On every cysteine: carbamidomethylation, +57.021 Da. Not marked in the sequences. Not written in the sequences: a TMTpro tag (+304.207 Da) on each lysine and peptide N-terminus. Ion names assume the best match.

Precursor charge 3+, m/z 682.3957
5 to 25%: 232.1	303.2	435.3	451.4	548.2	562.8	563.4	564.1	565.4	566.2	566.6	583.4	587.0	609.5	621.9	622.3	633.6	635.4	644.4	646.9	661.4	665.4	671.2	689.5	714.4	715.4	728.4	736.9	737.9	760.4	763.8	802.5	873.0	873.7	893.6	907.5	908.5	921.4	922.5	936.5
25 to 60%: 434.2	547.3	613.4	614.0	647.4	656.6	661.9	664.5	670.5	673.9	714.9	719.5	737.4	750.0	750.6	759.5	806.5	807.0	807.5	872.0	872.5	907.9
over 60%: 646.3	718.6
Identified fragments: 232.1 = y2, 303.2 = y3, 434.2 = y4, 435.3 = y4 isotope, 547.3 = y5, 613.4 = b10-H2O++, 622.3 = b10++, 689.5 = y7, 714.4 = b12++, 750.0 = b13++, 759.5 = b4, 760.4 = b4 isotope, 802.5 = y8, 806.5 = b14++, 872.0 = b15++, 907.9 = b16++
Peptide: IVLEPSGATALAALMAGR 0.90
Monoisotopic mass: 2044.1675 Da
Precursor mass error: -1.1 ppm
Bond coverage: 8 of 17
Source protein: threonine ammonia-lyase (KY5_0977, A0A291Q3D2)
Protein's organism: Streptomyces formicae
Precursor neutral mass: 2044.165 Da
Order not fixed by the main ion series: I1-E4, P5-A10, G17-R18

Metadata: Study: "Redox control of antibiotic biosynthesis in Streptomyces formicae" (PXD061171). organism=Streptomyces formicae. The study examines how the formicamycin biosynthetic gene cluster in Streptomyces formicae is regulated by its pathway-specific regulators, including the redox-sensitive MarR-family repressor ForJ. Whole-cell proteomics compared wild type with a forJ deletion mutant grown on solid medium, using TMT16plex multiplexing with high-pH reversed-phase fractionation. Sample conditions: material: whole-cell biomass; medium: SFM agar; time: 5 days growth. For digestion, trypsin was used. Data were collected with CID fragmentation on Orbitrap Eclipse. MS2 resolution: low (0.5 m/z tolerance).